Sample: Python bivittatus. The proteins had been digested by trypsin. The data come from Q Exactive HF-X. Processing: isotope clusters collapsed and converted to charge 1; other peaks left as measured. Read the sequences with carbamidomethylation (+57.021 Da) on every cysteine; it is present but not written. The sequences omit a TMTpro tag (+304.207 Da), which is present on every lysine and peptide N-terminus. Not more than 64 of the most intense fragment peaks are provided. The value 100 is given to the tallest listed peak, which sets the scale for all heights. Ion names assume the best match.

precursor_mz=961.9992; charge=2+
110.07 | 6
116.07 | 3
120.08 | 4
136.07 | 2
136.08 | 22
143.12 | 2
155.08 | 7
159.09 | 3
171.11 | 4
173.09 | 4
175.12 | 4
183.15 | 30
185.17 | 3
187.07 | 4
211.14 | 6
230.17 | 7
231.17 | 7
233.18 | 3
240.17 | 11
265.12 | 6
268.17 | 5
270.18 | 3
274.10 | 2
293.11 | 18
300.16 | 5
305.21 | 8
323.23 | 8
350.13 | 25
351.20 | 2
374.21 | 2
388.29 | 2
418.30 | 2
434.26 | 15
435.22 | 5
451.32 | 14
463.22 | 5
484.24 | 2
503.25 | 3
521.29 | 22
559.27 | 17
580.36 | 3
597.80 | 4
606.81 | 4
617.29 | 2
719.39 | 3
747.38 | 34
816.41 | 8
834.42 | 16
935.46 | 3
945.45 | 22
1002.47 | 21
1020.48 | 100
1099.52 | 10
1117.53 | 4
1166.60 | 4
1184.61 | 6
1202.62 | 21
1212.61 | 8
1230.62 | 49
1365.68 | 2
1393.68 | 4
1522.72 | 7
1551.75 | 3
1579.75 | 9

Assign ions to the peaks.
imm. Y 136.08; int. GL-CO 143.12; int. GP 155.08; int. GL 171.11; int. PI-CO 183.15; int. EG 187.07; int. PI 211.14; y2+ 231.17; int. YE-CO 265.12; int. GPI 268.17; int. GLV 270.18; int. SEG 274.10; int. YE 293.11; int. EGL 300.16; intact tag 305.21; int. YEG 350.13; int. PIY 374.21; b1+ 434.26; int. IYEG 463.22; int. PIYE 503.25; b2+ 521.29; a4+ 719.39; b4+ 747.38; b5-H2O+ 816.41; b5+ 834.42; b6-H2O+ 945.45; b7-H2O+ 1002.47; b7+ 1020.48; b8-H2O+ 1099.52; b8+ 1117.53; a9+ 1202.62; b9-H2O+ 1212.61; b9+ 1230.62; a10+ 1365.68; b10+ 1393.68; b11+ 1522.72; a12+ 1551.75; b12+ 1579.75

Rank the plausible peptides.
1. ESPESEGPIYEGLVI (99%)

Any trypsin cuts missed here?
None.

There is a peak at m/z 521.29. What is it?
m/z 521.29 is due to b2+, that is, the first 2 residues (ES), charge 1+.